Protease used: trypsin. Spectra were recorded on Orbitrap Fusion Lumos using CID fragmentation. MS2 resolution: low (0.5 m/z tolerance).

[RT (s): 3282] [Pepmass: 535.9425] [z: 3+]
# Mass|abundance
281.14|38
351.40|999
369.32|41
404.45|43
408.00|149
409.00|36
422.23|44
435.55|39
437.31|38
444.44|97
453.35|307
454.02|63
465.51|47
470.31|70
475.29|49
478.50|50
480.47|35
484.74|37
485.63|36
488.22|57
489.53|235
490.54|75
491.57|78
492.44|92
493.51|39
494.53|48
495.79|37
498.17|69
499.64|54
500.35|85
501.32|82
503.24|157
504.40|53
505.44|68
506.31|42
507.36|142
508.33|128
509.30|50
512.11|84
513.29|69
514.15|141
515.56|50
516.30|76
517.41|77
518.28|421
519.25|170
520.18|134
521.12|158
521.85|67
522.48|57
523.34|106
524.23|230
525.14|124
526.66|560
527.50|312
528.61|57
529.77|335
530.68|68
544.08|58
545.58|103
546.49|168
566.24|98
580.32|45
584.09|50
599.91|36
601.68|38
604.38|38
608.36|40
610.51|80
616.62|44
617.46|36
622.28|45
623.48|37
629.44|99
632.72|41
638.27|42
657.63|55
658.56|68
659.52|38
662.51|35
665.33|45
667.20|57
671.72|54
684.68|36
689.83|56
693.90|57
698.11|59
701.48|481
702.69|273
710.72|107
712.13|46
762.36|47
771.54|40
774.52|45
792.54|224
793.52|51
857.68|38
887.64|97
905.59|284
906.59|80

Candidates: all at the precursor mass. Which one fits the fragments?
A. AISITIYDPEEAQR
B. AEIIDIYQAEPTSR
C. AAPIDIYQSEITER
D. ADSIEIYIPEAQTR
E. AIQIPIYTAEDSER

Option D.

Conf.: 0.99
Explained peaks: y6++ (351.40); y7++ (408.00); b8-H2O++ (444.44); b8++ (453.35); y4 (475.29); y8++ (489.53); b5 (516.30); b10++ (566.24); y5 (604.38); y10++ (610.51); b6 (629.44); y6 (701.48); y12++ (710.72); b7 (792.54); b7 iso1 (793.52); b8 (905.59); b8 iso1 (906.59)